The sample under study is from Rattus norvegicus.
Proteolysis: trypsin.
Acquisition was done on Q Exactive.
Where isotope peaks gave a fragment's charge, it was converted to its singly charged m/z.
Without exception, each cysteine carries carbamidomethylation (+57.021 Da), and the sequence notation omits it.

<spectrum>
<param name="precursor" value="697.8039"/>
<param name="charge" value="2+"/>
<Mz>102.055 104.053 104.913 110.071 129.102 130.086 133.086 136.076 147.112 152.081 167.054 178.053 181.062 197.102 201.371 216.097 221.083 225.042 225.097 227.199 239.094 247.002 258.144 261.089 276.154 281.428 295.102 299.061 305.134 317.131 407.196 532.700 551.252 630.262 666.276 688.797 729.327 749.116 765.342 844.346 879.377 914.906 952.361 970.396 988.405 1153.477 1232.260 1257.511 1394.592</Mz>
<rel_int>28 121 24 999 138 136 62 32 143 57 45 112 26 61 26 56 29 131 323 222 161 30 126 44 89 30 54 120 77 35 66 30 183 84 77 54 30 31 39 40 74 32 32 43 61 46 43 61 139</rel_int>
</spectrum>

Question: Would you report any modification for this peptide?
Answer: No modification to report.

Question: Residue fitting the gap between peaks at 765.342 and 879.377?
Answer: The gap is 114.035, which matches asparagine (N), residue mass 114.043.

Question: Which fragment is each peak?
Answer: 147.112 y1 +K, 276.154 y2 +E, 407.196 y3 +M, 551.252 y5 +GS, 666.276 y6 +D, 765.342 y7 +V, 879.377 y8 +N, 225.097 b2 +HS, 630.262 b5 +QYN, 729.327 b6 +V, 844.346 b7 +D, 988.405 b9 +GS, 129.102 y1-H2O, 130.086 y1-NH3, 258.144 y2-H2O, 1153.477 y10-NH3, 970.396 b9-H2O, 197.102 a2, 688.797 precursor-H2O²⁺, 1394.592 precursor, 216.097 internal SQ, 261.089 internal ME, 102.055 immonium E, 104.053 immonium M, 110.071 immonium H, 136.076 immonium Y

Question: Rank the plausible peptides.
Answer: HSQYNVDGSMEK - almost certain

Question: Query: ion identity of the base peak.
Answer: m/z 110.071: immonium H, the immonium ion of histidine.

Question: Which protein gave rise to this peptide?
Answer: Serine/threonine-protein phosphatase PGAM5, mitochondrial (Pgam5, Q562B5), residues 104 to 115.